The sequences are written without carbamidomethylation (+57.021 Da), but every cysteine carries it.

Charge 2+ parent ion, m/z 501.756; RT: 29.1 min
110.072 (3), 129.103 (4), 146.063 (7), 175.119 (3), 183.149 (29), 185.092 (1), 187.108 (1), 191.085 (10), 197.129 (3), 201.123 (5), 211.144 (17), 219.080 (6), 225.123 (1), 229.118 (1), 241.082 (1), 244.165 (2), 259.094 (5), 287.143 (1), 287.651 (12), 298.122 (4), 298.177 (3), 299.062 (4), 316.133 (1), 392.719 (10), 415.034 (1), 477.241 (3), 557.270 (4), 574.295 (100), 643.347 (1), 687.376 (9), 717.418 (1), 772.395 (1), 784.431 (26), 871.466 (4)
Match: MSPLPSQSR
ID confidence: 0.99
Mods: none
Formula: C41H71N13O14S
Bonds covered: 6 of 8
Neutral mass: 1001.497 Da
Order not fixed by the main ion series: S6-S8
Peak annotations: y1 = 175.119, y4 = 477.241, y5 = 574.295, y5++ = 287.651, y6 = 687.376, y7 = 784.431, y7++ = 392.719, y8 = 871.466, b2 = 219.080, b3 = 316.133, y5-NH3 = 557.270, b3-H2O = 298.122, a2 = 191.085, int PL-CO = 183.149, int SP = 185.092, int PL = 211.144, int SPL = 298.177

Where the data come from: The origin of the sample is Homo sapiens. Fragmentation was carried out by HCD.